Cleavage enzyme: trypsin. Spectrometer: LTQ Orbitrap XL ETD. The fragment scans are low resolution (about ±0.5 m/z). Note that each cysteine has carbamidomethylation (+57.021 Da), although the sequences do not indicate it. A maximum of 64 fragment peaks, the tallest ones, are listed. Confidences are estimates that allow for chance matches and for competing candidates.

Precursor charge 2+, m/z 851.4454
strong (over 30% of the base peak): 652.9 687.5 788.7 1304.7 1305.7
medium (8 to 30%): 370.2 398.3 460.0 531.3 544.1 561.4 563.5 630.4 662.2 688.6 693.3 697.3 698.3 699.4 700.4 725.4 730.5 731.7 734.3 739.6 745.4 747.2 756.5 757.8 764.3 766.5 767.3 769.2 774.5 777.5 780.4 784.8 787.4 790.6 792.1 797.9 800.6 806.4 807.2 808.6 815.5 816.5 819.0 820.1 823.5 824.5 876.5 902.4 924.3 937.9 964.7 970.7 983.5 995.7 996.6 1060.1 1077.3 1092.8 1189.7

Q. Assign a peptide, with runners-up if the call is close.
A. GIVGAPDEYLGVENLR
Match confidence: 0.99

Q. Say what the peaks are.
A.
- a5, 370.2
- b5, 398.3
- y4, 531.3
- y5, 630.4
- y11(2+), 652.9
- y6, 687.5
- y14(2+), 766.5
- y7, 800.6
- b9, 902.4
- y10-H2O, 1189.7
- y11, 1304.7
- y11 iso1, 1305.7

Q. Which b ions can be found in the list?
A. b5 and b9.

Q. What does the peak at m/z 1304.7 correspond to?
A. The ion at m/z 1304.7 is y11, corresponding to the last 11 residues (PDEYLGVENLR), charge 1+.

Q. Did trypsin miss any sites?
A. No, none.